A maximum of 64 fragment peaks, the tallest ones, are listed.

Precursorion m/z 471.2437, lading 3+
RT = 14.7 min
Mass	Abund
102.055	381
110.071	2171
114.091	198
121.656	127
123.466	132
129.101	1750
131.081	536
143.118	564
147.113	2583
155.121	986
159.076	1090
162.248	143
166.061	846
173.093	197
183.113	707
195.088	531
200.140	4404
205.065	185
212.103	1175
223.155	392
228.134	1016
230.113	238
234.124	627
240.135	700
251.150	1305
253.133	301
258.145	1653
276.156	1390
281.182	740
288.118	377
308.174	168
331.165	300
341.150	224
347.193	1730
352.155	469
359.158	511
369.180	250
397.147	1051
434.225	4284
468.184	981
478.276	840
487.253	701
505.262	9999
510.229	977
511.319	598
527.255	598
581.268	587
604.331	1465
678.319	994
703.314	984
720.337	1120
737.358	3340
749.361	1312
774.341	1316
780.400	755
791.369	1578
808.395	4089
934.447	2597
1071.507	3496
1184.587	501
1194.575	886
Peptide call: NIIHGSDAVASAEK, probability 75%; else NLIHGSDAVASAEK, probability 20%
The sequence fits with Ile and with Leu.
Precursor neutral mass: 1410.709 Da
Matched peaks (top candidate): immonium E (102.055), immonium H (110.071), y_1-H2O+ (129.101), int(AS-CO) (131.081), y_1+ (147.113), int(AS) (159.076), int(HG) (195.088), a_2+ (200.140), int(ASA-H2O) (212.103), int(IH-CO) (223.155), b_2+ (228.134), int(ASA) (230.113), int(IH) (251.150), y_5++ (253.133), y_2-H2O+ (258.145), y_2+ (276.156), int(SAE) (288.118), int(IHG) (308.174), y_3+ (347.193), int(ASAE) (359.158), b_7++ (369.180), int(HGSD) (397.147), y_4+ (434.225), b_4+ (478.276), y_5-H2O+ (487.253), y_5+ (505.262), y_11-H2O++ (527.255), y_6+ (604.331), b_7-NH3+ (720.337), b_7+ (737.358), a_8+ (780.400), b_8-NH3+ (791.369), b_8+ (808.395), y_10+ (934.447), y_11+ (1071.507), y_12+ (1184.587)

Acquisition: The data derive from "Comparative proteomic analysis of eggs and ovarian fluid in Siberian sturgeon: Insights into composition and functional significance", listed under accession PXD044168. Organism(s): Acipenser baerii. The digest was prepared with trypsin. What were the spectra measured on? Orbitrap Exploris 480.